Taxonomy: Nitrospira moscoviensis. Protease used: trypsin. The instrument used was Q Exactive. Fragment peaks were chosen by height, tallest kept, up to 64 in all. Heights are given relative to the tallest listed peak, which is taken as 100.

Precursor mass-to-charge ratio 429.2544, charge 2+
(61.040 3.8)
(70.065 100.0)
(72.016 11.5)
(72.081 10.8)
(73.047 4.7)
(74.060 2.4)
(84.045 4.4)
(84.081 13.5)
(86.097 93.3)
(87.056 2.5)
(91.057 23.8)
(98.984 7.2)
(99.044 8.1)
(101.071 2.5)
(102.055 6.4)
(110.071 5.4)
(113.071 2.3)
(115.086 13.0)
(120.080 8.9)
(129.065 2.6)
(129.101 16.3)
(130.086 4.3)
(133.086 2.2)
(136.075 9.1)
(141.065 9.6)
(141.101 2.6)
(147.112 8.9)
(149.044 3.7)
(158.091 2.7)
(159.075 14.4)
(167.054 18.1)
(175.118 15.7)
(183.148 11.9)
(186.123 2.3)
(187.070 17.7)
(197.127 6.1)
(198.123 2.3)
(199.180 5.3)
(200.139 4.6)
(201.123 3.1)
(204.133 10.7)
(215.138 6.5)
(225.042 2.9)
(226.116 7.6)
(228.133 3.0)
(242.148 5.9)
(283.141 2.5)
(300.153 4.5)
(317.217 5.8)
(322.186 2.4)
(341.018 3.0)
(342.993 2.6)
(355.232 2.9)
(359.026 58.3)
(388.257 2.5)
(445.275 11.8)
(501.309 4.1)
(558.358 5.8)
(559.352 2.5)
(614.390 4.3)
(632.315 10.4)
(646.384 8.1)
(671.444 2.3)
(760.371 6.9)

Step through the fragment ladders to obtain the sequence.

The precursor has m/z 429.2544 and charge 2+, which gives a neutral mass of 856.494 Da.

Here is the y series, read from the C-terminus and starting from water plus a proton (19.018):
y1 147.112: +128.094 = K
y2 204.133: +57.021 = G
y3 317.217: +113.084 = L/I
y4 388.257: +71.040 = A
y5 445.275: +57.018 = G
y6 558.358: +113.083 = L/I
y7 671.444: +113.086 = L/I
Delta (MH+ - last y): 186.06 = a gap (could be A + D, or E + G, in either order)

b series, reading in from the N-terminus, initial value a proton (1.007):
b 187.070: +186.063 = a gap (could be W, or A + D, or E + G, in either order)
b 300.153: +113.083 = L/I

Combined: <186.063>LLGALGK. These steps give only the mass of each gap. Mass does not tell L from I, so L stands for either.

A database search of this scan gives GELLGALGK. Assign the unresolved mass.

GE accounts for the 186.063 gap (calc. 186.064).
Peptide mass: 856.502 Da (calculated).

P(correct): 99%
Identified fragments:
84.045  E-H2O immonium
84.081  K-NH3 immonium
86.097  L/I immonium
102.055  E immonium
129.101  y1-H2O
130.086  y1-NH3
147.112  y1
159.075  a2
186.123  y2-H2O
187.070  b2
204.133  y2
242.148  int(LGA)
300.153  b3
317.217  y3
355.232  int(LLGA)
388.257  y4
445.275  y5
558.358  y6
671.444  y7